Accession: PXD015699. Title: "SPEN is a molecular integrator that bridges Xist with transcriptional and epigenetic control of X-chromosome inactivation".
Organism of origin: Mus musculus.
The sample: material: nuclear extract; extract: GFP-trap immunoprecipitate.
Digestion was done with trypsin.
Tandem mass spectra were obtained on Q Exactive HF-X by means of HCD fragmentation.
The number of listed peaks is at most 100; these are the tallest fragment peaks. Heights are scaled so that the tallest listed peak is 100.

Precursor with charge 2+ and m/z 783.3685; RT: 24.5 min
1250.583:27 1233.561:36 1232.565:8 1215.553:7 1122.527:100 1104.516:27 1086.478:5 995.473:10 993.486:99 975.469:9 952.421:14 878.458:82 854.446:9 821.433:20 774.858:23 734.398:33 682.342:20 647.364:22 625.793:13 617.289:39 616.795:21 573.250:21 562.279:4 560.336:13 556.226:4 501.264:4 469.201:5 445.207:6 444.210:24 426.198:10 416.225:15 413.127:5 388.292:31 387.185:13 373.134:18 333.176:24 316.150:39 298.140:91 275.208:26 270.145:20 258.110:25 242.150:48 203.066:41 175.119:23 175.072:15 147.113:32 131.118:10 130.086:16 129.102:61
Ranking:
  DSLQEN[Deamidated]GSSSGDLKK - very high, 99%
Mods: deamidation on N6
Elemental formula: C62H104N18O29
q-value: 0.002
From protein: Sal-like protein 4 (Sall4, Q8BX22)
Position in protein: 127-141
Protein's organism: Mus musculus
Observed mass: 1564.722 Da
Order taken from the database: D1-S2, G11-D12
What each peak is: {"147.113": "y1", "275.208": "y2", "388.292": "y3", "560.336": "y5", "734.398": "y7", "821.433": "y8", "878.458": "y9", "993.486": "y10", "1122.527": "y11", "1250.583": "y12", "625.793": "y12^2", "682.342": "y13^2", "203.066": "b2", "316.150": "b3", "444.210": "b4", "573.250": "b5", "129.102": "y1-H2O", "130.086": "y1-NH3", "975.469": "y10-H2O", "1104.516": "y11-H2O", "1232.565": "y12-H2O", "1233.561": "y12-NH3", "616.795": "y12-H2O^2", "617.289": "y12-NH3^2", "298.140": "b3-H2O", "426.198": "b4-H2O", "556.226": "b5-NH3", "175.072": "a2", "774.858": "precursor-NH3^2", "242.150": "LQ internal", "258.110": "QE internal", "373.134": "QEN[Deamidated] internal"}